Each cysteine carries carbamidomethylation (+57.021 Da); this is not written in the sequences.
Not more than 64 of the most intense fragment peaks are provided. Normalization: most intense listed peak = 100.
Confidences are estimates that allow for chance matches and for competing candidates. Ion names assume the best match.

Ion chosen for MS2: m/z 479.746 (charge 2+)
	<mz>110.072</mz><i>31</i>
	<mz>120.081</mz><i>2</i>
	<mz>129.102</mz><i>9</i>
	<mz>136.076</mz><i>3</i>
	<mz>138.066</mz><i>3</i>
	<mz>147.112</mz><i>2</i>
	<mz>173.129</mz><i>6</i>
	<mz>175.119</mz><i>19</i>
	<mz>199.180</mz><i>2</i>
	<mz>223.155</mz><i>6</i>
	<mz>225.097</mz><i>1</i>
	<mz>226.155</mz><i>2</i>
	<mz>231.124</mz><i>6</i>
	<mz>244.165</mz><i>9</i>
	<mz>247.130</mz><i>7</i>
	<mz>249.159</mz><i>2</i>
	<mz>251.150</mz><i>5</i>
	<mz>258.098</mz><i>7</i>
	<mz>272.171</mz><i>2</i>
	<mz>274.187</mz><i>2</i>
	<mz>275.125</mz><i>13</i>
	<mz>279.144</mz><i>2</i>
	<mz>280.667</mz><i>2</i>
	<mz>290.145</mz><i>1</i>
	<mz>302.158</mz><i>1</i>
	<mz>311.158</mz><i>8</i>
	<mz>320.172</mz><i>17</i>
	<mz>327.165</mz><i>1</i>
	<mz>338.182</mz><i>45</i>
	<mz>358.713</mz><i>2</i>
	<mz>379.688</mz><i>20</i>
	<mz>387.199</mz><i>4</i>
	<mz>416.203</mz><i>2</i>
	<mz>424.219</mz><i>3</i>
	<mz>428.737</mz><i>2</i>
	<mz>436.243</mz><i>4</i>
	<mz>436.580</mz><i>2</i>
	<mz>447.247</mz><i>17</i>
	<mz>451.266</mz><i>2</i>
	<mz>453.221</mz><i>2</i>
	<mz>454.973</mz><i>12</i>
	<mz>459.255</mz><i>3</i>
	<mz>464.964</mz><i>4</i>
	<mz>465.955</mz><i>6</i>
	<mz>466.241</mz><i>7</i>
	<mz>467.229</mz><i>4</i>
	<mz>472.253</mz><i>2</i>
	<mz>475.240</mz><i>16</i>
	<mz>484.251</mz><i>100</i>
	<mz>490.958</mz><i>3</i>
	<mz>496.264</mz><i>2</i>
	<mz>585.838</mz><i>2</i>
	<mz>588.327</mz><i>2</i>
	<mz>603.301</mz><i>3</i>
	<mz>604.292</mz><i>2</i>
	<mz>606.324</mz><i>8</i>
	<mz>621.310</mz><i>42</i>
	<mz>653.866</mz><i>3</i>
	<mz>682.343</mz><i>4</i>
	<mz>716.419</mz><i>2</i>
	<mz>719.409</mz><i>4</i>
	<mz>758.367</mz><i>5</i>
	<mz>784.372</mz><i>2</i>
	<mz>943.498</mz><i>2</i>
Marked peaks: 175.119 (y1) | 290.145 (y2) | 387.199 (y3) | 484.251 (y4) | 621.310 (y5) | 311.158 (y5^2) | 758.367 (y6) | 379.688 (y6^2) | 338.182 (b3) | 475.240 (b4) | 784.372 (b7) | 466.241 (y4-18) | 467.229 (y4-17) | 603.301 (y5-18) | 320.172 (b3-18) | 173.129 (a2) | 447.247 (a4) | 223.155 (LH-28 internal) | 247.130 (HH-28 internal) | 251.150 (LH internal) | 275.125 (HH internal) | 110.072 (imm H)
ID: SLHHPPDR (prob. 99%)
Modifications: none
Elemental formula: C41H63N15O12
Calculated mass: 957.4781 Da
Backbone bonds with an ion: 6 of 7
Taxon: Homo sapiens
Neutral mass: 957.477 Da
Residues whose order the peaks leave open: S1-L2
Further peaks fit a co-eluting peptide: KHIISHLFSQPK, charge 3, m/z 478.95; its peaks: 147.112 (y1) | 244.165 (y2) | 459.255 (y4) | 606.324 (y5) | 716.419 (b6) | 719.409 (y6) | 943.498 (y8)

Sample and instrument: The biological material was derived from Homo sapiens. Fragment ions were generated by HCD.